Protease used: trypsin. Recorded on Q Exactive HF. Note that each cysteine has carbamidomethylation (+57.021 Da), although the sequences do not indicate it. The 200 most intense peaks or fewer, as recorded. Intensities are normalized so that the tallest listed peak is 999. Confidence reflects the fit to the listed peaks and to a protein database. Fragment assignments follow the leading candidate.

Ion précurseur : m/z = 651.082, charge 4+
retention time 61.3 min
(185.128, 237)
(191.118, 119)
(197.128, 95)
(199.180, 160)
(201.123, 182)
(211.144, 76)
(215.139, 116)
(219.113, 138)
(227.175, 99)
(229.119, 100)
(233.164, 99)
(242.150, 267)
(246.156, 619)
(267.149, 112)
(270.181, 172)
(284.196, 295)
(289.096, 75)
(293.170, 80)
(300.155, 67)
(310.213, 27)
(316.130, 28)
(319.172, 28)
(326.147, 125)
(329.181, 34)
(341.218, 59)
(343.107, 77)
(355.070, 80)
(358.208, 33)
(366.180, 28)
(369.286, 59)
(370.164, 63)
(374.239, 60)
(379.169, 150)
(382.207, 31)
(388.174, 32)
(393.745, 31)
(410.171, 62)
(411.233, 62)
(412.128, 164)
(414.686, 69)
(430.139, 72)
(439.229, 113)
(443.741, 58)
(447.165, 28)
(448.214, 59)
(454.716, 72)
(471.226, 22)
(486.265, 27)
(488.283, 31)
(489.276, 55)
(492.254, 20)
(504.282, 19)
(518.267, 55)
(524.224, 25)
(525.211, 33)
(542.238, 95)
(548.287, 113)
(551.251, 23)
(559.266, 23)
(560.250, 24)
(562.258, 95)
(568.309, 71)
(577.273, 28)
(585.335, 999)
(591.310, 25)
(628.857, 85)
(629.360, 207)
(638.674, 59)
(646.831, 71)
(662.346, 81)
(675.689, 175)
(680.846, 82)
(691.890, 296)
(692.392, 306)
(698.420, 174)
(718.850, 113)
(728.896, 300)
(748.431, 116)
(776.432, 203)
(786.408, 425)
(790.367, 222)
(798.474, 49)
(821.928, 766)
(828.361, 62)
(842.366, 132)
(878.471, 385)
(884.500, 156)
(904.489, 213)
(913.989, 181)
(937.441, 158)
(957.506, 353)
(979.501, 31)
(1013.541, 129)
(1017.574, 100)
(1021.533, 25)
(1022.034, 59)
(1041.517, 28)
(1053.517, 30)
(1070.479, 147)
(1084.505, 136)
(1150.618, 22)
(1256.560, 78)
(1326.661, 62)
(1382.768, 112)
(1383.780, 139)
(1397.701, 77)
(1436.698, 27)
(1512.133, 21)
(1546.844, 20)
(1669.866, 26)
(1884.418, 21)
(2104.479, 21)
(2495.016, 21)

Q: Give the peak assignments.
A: 246.156 = y2, 489.276 = y4, 393.745 = y7^2, 628.857 = y11^2, 728.896 = y13^2, 486.265 = y13^3, 786.408 = y14^2, 821.928 = y15^2, 548.287 = y15^3, 878.471 = y16^2, 913.989 = y17^2, 957.506 = y18^2, 638.674 = y18^3, 1021.533 = y19^2, 289.096 = b2, 447.165 = b4, 560.250 = b5, 585.335 = y5-NH3, 293.170 = y5-NH3^2, 343.107 = b3-NH3, 430.139 = b4-NH3, 542.238 = b5-H2O, 828.361 = b8-H2O, 646.831 = p-NH3^4, 300.155 = int IAD, 329.181 = int SLQ, 1022.034 = y19^2 isotope

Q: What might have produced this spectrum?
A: QCASLQSAIADAEQRGELALKDAR
ID confidence: almost certain, 99%

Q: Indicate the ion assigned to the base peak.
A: m/z 585.335 is due to y5-NH3, that is, the last 5 residues (LKDAR), charge 1+ after loss of ammonia.